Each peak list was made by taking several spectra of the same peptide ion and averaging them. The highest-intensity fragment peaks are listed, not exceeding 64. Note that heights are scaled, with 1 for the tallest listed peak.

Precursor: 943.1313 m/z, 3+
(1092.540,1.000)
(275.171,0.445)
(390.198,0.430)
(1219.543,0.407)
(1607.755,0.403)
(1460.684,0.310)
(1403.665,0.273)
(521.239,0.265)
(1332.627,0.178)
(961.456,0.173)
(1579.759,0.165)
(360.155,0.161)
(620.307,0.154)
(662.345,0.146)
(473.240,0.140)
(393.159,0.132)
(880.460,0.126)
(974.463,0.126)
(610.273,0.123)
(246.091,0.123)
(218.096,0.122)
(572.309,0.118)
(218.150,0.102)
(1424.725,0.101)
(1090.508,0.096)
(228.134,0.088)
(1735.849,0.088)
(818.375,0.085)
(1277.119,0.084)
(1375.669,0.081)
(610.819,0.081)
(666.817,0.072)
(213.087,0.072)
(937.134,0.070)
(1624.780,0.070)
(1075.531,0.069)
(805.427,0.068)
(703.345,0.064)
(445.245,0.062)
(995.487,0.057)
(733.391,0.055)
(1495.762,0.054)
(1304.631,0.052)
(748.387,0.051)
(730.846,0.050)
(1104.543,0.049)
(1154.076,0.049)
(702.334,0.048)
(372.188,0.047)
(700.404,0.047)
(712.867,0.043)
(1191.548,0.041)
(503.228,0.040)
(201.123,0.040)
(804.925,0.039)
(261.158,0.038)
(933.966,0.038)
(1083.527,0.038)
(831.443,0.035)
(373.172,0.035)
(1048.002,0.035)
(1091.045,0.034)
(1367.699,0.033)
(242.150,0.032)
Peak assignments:
y2 218.150
y3 275.171
y4 390.198
y5 521.239
y6 620.307
y7 733.391
y8 880.460
y9 995.487
y10 1092.540
y11++ 610.819
y12 1367.699
y13 1424.725
y13++ 712.867
y14 1495.762
y14++ 748.387
y15++ 804.925
y17++ 933.966
y20++ 1083.527
b2 246.091
b3 393.159
b5 662.345
b8 961.456
b9 1090.508
b10 1219.543
b10++ 610.273
b11 1332.627
b11++ 666.817
b12 1403.665
b12++ 702.334
b13 1460.684
b13++ 730.846
b14 1607.755
b15 1735.849
b17++ 974.463
b18++ 1048.002
b19++ 1104.543
b20++ 1154.076
b22++ 1277.119
y2-NH3 201.123
y4-H2O 372.188
y4-NH3 373.172
a2 218.096
a10 1191.548
a11 1304.631
a12 1375.669
a14 1579.759
precursor-H2O+++ 937.134
int. PD 213.087
int. LAG 242.150
int. FI 261.158
int. PDF 360.155
int. PDFI 473.240
int. PDFIV 572.309
int. PDFIVM 703.345
y15++ 13C 805.427
Peptide: NMFIRPSDEELAGFKPDFIVMN[Deamidated]GAK
How sure: secure
Modified residues: deamidation on N22; Molecular formula: C127H195N31O38S2; Theoretical neutral mass: 2826.3721 Da; Backbone bonds with an ion: 19 of 24

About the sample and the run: Sampled organism(s): Escherichia coli. Which fragmentation method? HCD.